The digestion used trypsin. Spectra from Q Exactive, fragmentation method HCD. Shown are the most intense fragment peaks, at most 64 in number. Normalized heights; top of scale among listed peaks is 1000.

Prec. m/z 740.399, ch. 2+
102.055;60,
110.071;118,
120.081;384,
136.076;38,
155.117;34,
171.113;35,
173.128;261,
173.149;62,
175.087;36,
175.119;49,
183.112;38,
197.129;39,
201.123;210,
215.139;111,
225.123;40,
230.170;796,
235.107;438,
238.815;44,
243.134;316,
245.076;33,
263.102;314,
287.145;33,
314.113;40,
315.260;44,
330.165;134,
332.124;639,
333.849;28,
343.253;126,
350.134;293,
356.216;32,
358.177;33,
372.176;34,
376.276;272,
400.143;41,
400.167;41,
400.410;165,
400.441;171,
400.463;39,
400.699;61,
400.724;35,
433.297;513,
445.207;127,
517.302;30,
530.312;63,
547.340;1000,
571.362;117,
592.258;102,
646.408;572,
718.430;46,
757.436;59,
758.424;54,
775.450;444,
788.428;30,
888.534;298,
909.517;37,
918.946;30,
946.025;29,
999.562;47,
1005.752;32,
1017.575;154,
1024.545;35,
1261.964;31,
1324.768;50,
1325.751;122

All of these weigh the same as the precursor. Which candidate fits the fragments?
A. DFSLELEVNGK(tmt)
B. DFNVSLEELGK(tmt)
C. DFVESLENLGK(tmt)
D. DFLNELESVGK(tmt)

A; DFSLELEVNGK(tmt). Matched ions (b and y): 10 for A, 3 for B, 3 for C and 3 for D.

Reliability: very strong
Interpreted peaks: imm E = 102.055 | imm F = 120.081 | int(SL-CO) = 173.128 | int(SL-H2O) = 183.112 | int(SL) = 201.123 | int(LE-CO) = 215.139 | int(LE-H2O) = 225.123 | cleaved tag = 230.170 | a2 = 235.107 | int(LE) = 243.134 | b2 = 263.102 | int(SLE) = 330.165 | b3-H2O = 332.124 | b3 = 350.134 | int(LEL) = 356.216 | int(ELE) = 372.176 | y1 = 376.276 | y2 = 433.297 | b4-H2O = 445.207 | y3-NH3 = 530.312 | y3 = 547.340 | b5 = 592.258 | y4 = 646.408 | y5-H2O = 757.436 | y5-NH3 = 758.424 | y5 = 775.450 | y6 = 888.534 | y7-H2O = 999.562 | y7 = 1017.575